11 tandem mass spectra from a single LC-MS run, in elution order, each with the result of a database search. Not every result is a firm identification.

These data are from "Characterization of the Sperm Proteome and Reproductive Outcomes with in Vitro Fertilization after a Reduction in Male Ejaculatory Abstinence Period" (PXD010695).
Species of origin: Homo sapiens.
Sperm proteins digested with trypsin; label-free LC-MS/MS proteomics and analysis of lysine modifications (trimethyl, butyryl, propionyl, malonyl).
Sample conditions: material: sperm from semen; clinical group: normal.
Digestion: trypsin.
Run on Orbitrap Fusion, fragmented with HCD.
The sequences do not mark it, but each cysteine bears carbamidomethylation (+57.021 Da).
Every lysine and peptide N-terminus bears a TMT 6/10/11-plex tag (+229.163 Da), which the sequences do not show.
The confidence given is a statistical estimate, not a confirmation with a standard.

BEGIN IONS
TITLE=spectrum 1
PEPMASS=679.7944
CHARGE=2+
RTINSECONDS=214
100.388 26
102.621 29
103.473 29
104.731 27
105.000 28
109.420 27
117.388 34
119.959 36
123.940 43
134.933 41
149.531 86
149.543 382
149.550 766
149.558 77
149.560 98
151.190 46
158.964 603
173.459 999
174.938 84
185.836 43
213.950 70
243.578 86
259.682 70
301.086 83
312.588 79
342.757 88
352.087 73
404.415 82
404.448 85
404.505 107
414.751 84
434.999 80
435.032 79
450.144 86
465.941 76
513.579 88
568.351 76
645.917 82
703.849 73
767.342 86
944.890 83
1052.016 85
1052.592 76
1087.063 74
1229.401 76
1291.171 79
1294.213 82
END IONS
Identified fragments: no assignments
Proposed sequence: none found

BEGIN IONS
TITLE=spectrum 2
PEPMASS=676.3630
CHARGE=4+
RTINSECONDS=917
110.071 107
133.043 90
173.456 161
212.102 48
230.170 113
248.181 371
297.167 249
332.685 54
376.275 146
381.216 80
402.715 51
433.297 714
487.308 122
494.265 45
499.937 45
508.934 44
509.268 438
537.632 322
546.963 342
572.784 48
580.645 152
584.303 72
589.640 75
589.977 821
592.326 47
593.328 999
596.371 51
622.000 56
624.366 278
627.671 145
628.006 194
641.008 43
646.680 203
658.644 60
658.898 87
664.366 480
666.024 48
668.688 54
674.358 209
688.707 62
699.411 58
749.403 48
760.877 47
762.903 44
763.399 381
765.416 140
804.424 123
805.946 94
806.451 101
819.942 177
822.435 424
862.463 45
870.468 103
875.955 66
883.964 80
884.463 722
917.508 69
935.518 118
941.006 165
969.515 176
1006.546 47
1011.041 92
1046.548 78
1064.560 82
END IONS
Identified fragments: no assignments
Proposed sequence: unknown

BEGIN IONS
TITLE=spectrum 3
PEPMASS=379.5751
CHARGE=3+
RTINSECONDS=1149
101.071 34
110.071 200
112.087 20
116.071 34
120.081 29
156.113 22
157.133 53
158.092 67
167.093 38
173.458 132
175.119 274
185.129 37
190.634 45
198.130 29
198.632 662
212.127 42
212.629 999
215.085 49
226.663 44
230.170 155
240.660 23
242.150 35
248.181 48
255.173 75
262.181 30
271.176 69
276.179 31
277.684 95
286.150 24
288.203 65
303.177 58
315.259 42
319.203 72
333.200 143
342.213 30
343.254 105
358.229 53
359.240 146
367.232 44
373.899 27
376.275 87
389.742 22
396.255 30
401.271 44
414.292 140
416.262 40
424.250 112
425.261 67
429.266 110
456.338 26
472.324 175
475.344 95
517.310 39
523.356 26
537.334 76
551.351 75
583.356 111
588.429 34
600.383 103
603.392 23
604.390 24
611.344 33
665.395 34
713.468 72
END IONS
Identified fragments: no assignments
Proposed sequence: not identified

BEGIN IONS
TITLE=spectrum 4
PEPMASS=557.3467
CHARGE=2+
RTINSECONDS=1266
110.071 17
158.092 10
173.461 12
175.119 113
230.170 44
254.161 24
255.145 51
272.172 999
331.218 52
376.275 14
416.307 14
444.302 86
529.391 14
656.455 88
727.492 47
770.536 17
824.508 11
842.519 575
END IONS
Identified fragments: 175.119: y1+ +R; 272.172: y2+ +P; 331.218: b1+ +T; 444.302: b2+ +L; 656.455: b4+ +LV; 727.492: b5+ +A; 842.519: b6+ +D; 158.092: y1-NH3+; 254.161: y2-H2O+; 255.145: y2-NH3+; 824.508: b6-H2O+; 416.307: a2+; 529.391: a3+; 230.170: whole tag
Proposed sequence: TLLVADPR, high, 95%
Calculated mass: 1112.6756 Da | Matched intensity: 97% | Protein's organism: Homo sapiens

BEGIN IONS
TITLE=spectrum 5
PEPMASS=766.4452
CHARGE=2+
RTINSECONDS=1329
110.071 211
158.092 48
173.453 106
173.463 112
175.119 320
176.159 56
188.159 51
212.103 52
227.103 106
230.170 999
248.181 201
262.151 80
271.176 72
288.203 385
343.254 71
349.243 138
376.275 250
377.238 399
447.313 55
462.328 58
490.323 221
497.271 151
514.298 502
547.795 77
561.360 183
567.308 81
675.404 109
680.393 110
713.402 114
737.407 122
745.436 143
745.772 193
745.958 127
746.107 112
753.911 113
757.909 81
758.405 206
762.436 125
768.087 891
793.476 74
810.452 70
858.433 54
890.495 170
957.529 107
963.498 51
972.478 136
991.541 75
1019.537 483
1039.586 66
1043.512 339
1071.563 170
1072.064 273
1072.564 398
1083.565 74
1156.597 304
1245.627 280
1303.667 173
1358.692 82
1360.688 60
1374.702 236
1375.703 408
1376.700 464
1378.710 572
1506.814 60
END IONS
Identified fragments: no assignments
Proposed sequence: no confident match
Some peaks fit a peptide that may have been co-isolated: FIANSQEPEIR, 2+, precursor 766.92. Ions: 175.119: y1+; 288.203: y2+; 490.323: b2+; 514.298: y4+; 561.360: b3+; 675.404: b4+; 762.436: b5+; 858.433: y7+; 890.495: b6+; 972.478: y8+; 1019.537: b7+; 1043.512: y9+; 1156.597: y10+; 1245.627: b9+

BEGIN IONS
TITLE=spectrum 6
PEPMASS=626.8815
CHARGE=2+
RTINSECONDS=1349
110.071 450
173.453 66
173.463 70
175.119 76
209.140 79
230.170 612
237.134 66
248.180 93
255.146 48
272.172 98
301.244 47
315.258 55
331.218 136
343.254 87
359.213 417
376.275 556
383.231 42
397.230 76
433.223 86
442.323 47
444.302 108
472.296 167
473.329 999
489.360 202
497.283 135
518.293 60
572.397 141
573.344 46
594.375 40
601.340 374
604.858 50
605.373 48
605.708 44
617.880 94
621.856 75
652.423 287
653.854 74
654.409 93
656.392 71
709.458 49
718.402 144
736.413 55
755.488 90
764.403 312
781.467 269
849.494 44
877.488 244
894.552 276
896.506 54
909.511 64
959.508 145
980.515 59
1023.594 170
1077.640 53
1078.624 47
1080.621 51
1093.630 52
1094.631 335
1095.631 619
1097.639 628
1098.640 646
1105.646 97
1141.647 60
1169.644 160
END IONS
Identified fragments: no assignments
Proposed sequence: not identified

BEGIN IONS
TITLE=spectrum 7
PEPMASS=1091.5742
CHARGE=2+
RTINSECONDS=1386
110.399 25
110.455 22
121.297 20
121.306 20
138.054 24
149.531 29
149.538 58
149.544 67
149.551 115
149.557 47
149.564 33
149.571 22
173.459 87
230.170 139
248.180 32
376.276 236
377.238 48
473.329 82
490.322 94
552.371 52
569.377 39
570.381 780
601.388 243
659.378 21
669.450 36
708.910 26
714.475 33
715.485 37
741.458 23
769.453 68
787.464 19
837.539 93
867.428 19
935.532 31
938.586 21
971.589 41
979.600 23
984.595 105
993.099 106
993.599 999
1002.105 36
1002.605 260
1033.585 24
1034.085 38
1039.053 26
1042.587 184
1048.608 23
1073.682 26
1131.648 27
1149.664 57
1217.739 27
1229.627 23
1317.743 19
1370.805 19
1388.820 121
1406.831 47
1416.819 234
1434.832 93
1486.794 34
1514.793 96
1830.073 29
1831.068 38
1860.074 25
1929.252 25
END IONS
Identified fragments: no assignments
Proposed sequence: unidentified

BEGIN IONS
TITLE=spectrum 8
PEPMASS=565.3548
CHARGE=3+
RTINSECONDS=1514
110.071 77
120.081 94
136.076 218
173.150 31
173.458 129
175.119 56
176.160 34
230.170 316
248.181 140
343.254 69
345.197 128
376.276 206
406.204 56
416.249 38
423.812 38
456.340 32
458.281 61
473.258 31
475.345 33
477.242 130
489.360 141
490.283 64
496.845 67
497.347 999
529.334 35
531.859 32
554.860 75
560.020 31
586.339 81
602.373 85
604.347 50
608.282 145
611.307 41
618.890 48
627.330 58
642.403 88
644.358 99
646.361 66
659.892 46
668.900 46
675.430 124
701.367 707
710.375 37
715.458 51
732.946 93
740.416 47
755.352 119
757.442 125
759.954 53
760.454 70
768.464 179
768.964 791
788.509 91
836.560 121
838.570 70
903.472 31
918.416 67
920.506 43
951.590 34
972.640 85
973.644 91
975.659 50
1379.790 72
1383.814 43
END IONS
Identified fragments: no assignments
Proposed sequence: no reliable match

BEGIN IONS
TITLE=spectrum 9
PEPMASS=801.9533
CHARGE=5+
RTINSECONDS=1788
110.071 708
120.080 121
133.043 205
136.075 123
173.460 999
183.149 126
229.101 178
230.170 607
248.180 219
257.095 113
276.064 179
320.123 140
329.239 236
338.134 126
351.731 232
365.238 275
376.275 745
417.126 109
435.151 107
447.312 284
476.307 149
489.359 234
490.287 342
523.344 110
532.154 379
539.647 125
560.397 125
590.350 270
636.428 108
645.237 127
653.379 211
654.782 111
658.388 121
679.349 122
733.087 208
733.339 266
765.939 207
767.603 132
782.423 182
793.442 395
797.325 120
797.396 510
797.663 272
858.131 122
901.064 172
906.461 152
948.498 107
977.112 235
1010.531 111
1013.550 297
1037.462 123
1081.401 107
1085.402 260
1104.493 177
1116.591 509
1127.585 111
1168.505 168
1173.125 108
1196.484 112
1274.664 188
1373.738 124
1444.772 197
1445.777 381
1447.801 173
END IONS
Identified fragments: no assignments
Proposed sequence: no peptide assigned

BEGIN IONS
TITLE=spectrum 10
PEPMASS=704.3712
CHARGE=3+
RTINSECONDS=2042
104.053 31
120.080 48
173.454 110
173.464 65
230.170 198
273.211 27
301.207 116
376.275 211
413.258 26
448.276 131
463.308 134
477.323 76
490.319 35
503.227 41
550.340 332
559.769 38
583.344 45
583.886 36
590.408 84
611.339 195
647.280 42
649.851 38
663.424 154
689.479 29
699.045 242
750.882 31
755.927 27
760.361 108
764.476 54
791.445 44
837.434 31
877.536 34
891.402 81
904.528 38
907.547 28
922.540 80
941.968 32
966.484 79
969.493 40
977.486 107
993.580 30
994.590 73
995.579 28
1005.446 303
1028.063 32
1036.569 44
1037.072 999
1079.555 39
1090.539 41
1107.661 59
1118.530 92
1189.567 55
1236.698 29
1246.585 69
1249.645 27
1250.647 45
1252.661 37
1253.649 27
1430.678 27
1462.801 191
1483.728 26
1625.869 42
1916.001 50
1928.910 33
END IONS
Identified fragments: no assignments
Proposed sequence: unassigned

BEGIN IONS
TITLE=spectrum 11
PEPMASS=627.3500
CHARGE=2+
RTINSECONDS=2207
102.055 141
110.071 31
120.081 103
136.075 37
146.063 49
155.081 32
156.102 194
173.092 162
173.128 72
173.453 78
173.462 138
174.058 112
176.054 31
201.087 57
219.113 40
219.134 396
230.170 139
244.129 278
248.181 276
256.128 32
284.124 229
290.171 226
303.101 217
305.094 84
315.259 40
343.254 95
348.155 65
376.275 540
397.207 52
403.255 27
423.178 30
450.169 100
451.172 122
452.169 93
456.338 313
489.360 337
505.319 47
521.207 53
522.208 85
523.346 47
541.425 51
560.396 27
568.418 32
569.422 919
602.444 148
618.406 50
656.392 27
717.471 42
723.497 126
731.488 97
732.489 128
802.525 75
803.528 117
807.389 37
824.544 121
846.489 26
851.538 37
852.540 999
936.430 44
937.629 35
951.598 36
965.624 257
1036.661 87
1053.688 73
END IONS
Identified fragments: no assignments
Proposed sequence: no peptide assigned